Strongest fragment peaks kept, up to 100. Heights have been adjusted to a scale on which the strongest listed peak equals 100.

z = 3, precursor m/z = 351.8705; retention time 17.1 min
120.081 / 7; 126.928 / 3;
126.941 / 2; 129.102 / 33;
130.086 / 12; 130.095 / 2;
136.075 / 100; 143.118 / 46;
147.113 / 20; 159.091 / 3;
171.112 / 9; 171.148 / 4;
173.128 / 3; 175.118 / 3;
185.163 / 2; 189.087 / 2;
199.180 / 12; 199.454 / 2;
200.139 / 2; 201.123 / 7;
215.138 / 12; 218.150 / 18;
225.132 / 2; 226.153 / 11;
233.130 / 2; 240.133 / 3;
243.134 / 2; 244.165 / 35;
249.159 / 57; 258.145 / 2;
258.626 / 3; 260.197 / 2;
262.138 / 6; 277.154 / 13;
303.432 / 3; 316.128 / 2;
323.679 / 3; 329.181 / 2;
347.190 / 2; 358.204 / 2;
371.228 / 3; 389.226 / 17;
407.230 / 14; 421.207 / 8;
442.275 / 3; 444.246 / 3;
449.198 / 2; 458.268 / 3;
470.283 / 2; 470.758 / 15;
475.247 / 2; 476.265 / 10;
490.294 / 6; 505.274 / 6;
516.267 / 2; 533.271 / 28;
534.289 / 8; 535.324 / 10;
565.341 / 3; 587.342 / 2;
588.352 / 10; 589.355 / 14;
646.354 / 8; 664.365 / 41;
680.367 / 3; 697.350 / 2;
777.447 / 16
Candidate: LYLEKYPK
Confidence: 99%
Lower-ranked matches: none found
Precursor error: -0.9 ppm
Bonds covered: 7 of 7
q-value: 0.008
Protein: Neudesin (NENF, A0A2B4RU34)
Peak annotations: [(136.08, "imm. Y"), (249.16, "a2"), (664.37, "y5"), (244.17, "y2"), (129.10, "y1-H2O"), (147.11, "y1"), (389.23, "y6++"), (777.45, "y6"), (470.76, "y7++"), (407.23, "y3"), (277.15, "b2"), (130.09, "y1-NH3"), (215.14, "LE-CO internal"), (226.15, "y2-H2O"), (535.32, "y4"), (646.35, "y5-H2O"), (421.21, "EKY internal"), (534.29, "YLEK internal"), (240.13, "EK-H2O internal"), (323.68, "y5-H2O++"), (371.23, "LEK internal"), (258.15, "EK internal"), (243.13, "LE internal")]

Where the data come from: The sample comes from Stylophora pistillata. The sample: material: whole body tissue; treatment: seawater pCO2 ~940 ppm; time: 62 days; medium: seawater at 28 C; method: Q Exactive HF, label-free. Peptides were produced with trypsin as the protease. The spectra were recorded with HCD fragmentation.